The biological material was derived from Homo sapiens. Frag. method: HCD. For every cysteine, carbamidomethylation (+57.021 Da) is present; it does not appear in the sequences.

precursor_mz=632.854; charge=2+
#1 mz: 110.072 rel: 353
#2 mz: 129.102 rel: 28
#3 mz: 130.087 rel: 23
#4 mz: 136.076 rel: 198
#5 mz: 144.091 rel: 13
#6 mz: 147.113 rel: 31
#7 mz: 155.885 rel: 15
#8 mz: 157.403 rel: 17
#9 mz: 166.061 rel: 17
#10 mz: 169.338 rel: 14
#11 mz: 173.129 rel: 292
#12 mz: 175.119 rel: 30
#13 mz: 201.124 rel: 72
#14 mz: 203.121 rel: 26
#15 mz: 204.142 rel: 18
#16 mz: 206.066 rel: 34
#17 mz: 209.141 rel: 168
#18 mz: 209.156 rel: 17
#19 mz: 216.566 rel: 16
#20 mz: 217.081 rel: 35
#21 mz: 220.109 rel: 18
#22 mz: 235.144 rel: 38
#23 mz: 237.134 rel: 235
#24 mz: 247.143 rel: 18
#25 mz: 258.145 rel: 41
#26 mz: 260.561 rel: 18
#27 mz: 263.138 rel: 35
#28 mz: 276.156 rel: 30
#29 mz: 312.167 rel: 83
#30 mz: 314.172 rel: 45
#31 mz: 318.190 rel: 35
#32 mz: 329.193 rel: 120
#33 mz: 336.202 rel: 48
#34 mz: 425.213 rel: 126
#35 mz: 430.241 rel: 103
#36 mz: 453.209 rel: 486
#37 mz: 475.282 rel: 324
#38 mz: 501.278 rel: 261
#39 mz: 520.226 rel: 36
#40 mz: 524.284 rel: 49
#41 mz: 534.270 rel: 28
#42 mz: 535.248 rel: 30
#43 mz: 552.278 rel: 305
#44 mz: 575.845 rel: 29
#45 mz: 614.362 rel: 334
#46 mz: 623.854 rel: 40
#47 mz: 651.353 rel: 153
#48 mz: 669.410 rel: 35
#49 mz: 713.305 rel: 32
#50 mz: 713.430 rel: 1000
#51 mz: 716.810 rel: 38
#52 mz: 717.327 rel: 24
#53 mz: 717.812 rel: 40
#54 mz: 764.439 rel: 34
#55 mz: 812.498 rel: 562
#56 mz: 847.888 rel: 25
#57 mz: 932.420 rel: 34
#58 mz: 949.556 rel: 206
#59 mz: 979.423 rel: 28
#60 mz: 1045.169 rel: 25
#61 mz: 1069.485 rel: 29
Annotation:
  175.119 y1 +R
  329.193 y3 +PG
  430.241 y4 +T
  501.278 y5 +A
  614.362 y6 +I
  713.430 y7 +V
  812.498 y8 +V
  949.556 y9 +H
  475.282 y9++
  217.081 b2 +DT
  453.209 b4 +VH
  552.278 b5 +V
  312.167 y3-NH3
  534.270 b5-H2O
  425.213 a4
  524.284 a5
  623.854 precursor-H2O++
  173.129 internal TV-CO
  201.124 internal TV
  209.141 internal VH-CO
  237.134 internal VH
  336.202 internal VHV
  110.072 H immonium
Hits:
  DTVHVVIATPGR (99%)
Mods: none
Molecular formula: C55H93N17O17
Calculated monoisotopic mass: 1263.6935 Da
Backbone bonds with an ion: 9 of 11
Species: Homo sapiens
Neutral mass: 1263.693 Da
Order not fixed by the main ion series: D1-T2, P10-G11